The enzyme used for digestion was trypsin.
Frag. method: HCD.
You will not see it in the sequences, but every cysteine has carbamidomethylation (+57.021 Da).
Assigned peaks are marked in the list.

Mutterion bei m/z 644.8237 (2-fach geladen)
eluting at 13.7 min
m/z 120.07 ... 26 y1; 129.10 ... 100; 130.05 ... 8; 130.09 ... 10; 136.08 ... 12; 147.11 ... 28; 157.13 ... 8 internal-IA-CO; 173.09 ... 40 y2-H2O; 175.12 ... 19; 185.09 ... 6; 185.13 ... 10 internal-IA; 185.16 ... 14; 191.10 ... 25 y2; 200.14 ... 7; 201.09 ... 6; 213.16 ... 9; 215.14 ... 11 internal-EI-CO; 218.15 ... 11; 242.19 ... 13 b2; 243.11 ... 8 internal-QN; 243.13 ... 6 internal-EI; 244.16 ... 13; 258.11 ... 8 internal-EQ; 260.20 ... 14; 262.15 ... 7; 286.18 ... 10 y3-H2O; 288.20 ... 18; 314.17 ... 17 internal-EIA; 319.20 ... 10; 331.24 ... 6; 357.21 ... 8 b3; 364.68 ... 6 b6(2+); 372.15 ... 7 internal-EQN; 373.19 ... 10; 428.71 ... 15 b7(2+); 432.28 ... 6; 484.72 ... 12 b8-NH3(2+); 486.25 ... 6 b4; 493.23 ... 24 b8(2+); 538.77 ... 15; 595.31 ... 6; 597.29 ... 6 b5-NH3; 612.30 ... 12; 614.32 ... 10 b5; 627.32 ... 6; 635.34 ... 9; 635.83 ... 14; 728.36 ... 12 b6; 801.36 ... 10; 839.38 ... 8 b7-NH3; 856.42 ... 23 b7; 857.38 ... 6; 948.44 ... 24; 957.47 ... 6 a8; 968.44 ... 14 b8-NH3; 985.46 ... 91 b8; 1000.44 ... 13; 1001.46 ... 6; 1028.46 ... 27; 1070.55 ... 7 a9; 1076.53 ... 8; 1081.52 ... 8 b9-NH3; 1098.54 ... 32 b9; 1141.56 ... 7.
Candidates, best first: {"KIDEQNQEIAT": 0.99}
Modifications: none; Intensity explained: 50%; Bond coverage: 9 of 10; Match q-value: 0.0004; Specificity: one end was not made by the enzyme